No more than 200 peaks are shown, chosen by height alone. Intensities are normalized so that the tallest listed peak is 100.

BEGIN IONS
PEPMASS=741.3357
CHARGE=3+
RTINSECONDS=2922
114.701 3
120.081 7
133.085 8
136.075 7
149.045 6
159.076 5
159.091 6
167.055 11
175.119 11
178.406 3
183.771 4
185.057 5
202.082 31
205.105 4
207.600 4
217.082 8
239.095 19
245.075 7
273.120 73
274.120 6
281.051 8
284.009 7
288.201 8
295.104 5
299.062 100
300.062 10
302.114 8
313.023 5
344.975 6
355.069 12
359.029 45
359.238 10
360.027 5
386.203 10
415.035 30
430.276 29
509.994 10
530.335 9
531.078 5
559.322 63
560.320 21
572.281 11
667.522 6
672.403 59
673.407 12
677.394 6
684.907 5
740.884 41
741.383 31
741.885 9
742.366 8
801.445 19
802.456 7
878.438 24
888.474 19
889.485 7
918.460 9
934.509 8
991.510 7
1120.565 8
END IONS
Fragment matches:
ion	m/z
y1 +R	175.119
y2 +L	288.201
y3 +A	359.238
y4 +A	430.276
y5 +E	559.322
y6 +I	672.403
y7 +E	801.445
y8 +S	888.474
b2 +SN	202.082
b3 +A	273.120
b4 +L	386.203
b5 +W	572.281
b2-17	185.057
int(ES)	217.082
int(DE)	245.075
int(WD-28)	274.120
int(WD)	302.114
Imm-W	159.091
y6 isotope	673.407
ID: SNALWDESDDSNSEIEAALR (almost certain, 99%)
Modified residues: none; Molecular formula: C91H140N26O39; Error: +3.7 ppm; Share of listed intensity explained: 42%; Bond coverage: 12 of 19; Observed mass: 2220.985 Da

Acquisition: Sampled organism(s): Homo sapiens. Protein cleavage by trypsin. The technique used to fragment the peptides was HCD.